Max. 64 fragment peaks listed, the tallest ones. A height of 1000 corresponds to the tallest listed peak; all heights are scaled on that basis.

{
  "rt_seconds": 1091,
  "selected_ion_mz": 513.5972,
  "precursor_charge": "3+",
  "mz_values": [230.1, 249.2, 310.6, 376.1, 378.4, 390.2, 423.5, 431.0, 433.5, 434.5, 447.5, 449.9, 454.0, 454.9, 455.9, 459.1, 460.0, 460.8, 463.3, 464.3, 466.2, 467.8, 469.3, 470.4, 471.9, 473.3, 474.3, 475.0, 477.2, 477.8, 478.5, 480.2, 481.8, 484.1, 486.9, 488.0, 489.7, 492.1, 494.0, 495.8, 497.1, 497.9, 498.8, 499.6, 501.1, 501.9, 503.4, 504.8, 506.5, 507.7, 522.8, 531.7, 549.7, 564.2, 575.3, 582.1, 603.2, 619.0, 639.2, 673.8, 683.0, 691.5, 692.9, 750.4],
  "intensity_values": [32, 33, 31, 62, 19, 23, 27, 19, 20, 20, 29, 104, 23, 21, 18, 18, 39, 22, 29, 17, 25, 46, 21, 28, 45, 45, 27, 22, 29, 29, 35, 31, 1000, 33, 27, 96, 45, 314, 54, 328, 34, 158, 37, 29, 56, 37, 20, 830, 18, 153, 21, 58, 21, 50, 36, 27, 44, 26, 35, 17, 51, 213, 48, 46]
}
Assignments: y3 = 390.2, y4 = 477.2, b6²⁺ = 488.0, precursor-H2O³⁺ = 507.7
Peptide: (tmt)-FSRPEESSQSR
Est. probability: 0.90
Explained intensity: 6%
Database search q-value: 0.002
Species: Homo sapiens
Order not shown by the fragments: F1-E6, Q9-R11

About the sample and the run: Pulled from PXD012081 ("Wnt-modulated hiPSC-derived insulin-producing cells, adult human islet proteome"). The sample material stems from Homo sapiens. Sample conditions: run type: fraction series; material: hiPSC-derived pancreatic endocrine cells and adult pancreatic islets (mixed in TMT pool); extract: basic pH reversed-phase peptide fraction. The enzyme used for digestion was trypsin. These are CID spectra acquired on Orbitrap Fusion. Expect fragment mass errors of up to 0.5 m/z.